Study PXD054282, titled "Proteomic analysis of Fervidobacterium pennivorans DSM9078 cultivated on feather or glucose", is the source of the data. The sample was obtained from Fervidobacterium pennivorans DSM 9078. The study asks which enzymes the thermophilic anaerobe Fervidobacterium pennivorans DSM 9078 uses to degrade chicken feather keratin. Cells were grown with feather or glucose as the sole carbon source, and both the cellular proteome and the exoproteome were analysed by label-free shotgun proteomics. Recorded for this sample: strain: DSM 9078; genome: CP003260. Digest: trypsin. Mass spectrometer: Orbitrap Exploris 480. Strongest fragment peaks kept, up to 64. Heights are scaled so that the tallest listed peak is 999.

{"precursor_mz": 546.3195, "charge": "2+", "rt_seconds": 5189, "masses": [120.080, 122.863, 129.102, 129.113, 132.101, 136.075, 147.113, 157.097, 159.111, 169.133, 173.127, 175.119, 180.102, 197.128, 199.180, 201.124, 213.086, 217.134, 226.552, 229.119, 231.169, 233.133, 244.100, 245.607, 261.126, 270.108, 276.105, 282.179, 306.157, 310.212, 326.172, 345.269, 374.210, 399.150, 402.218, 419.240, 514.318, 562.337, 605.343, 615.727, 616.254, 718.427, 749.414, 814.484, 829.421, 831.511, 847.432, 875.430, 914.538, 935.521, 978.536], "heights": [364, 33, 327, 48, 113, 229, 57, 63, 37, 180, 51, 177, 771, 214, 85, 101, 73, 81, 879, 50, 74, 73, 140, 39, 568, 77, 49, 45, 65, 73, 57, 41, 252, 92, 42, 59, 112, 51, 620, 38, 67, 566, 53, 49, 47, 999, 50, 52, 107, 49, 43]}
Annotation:
mz,ion
831.511,y7
605.343,y5
261.126,b2
718.427,y6
374.210,b3
197.128,b2-64
175.119,y1
514.318,prec-64^2+
201.124,int IS
310.212,b3-64
233.133,a2
306.157,y2
419.240,y3
173.127,int IS-28
814.484,y7-17
129.113,imm R
978.536,y8
402.218,y3-17
Candidate sequences: {"LM[+15.9949]LISVLMR": "99%"}
Mods: oxidation on M2 | Monoisotopic mass: 1090.6243 Da | Error: +0.2 ppm | Explained intensity: 48% | Cleavages seen: 7 of 8 | Protein: ABC-type multidrug transport system, ATPase component (Ferpe_0801, H9UBM4) | Taxon: Fervidobacterium pennivorans | Observed mass: 1090.624 Da | Stretches of unproven order: S5-V6